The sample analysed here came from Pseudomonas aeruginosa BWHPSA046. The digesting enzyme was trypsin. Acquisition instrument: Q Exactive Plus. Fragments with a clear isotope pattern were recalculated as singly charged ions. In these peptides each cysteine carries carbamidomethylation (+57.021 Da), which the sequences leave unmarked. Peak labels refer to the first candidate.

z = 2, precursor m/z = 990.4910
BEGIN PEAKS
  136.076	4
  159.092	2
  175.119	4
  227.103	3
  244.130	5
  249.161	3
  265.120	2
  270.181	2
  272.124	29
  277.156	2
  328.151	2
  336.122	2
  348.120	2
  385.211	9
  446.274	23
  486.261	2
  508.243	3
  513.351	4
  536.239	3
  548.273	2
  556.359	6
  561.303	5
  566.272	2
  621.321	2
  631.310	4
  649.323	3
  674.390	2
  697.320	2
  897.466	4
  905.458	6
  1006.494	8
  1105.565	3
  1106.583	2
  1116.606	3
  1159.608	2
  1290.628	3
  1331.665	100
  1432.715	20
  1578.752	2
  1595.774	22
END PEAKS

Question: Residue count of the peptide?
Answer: Its length is 18 residues.

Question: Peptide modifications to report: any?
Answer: Yes. Reportable: deamidation on N14.

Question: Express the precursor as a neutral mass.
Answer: 1978.967 Da, the result of (m/z minus 1.00728) times 2.

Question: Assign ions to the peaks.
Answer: 175.12 y1, 446.27 y4, 561.30 y5, 674.39 y6, 905.46 y8, 1006.49 y9, 1105.57 y10, 1331.67 y12, 1432.72 y13, 1595.77 y14, 272.12 b3, 385.21 b4, 548.27 b5, 649.32 b6, 1578.75 y14-NH3, 631.31 b6-H2O, 244.13 a3, 621.32 a6, 227.10 int(PE), 249.16 int(IY-CO), 265.12 int(YT), 270.18 int(GVI), 277.16 int(IY), 328.15 int(TPE), 136.08 immonium Y, 1106.58 y10 13C

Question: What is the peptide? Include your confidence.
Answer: DGVIYTPEVTACLN[Deamidated]GITR (prob. 98%)

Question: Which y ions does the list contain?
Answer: y1, y4, y5, y6, y8, y9, y10, y12, y13 and y14.

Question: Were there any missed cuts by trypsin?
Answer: There are none.

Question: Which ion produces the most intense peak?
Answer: The peak at m/z 1331.665 comes from y12, that is, the last 12 residues (PEVTACLNGITR), charge 1+.

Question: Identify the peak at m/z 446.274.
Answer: The ion y4 gives the peak at m/z 446.274; it corresponds to the last 4 residues (GITR), charge 1+.